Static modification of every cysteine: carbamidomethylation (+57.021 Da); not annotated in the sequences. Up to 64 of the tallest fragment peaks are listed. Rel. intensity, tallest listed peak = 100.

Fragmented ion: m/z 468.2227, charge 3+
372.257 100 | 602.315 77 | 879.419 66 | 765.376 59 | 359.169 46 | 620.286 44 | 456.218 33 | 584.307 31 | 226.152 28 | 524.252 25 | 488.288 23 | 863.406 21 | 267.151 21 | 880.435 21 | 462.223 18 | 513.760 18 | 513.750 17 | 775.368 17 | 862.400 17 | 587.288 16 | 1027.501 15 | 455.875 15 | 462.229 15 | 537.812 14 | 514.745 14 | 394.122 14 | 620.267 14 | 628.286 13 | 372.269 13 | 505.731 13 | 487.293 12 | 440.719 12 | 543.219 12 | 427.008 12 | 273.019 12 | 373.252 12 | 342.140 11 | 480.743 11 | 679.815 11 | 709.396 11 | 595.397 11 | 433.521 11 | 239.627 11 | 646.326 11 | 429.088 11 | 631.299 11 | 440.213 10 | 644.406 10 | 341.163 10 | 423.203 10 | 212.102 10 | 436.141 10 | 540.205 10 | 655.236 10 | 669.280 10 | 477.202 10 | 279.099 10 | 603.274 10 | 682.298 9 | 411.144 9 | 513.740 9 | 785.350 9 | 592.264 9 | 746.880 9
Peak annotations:
| m/z | ion |
|---|---|
| 372.257 | y_3 +PKK |
| 487.293 | y_4 +D |
| 602.315 | y_5 +D |
| 765.376 | y_6 +Y |
| 879.419 | y_7 +N |
| 440.213 | y_7^2+ |
| 513.750 | y_8^2+ +F |
| 587.288 | y_9^2+ +F |
| 524.252 | b_4 |
| 584.307 | y_5-H2O |
| 862.400 | y_7-NH3 |
| 212.102 | b_2-H2O |
| 359.169 | b_3-H2O |
| 620.286 | b_5-H2O |
| 620.267 | b_10-NH3^2+ |
| 462.223 | p-H2O^3+ |
| 279.099 | int. YD |
Peptide candidates:
1. QTFFNYDDPKK, firm
Precursor mass error: -7.3 ppm | Intensity explained: 48% | Order not shown by the fragments: Q1-T2, P9-K11

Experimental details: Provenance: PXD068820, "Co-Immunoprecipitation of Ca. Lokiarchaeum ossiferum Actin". This one is from Candidatus Lokiarchaeum ossiferum. Sample conditions: material: formaldehyde-crosslinked cell lysate; treatment: IgG beads (control); extract: immunoprecipitation, on-bead digest. Proteins were proteolysed with trypsin. The measurements were made on timsTOF HT.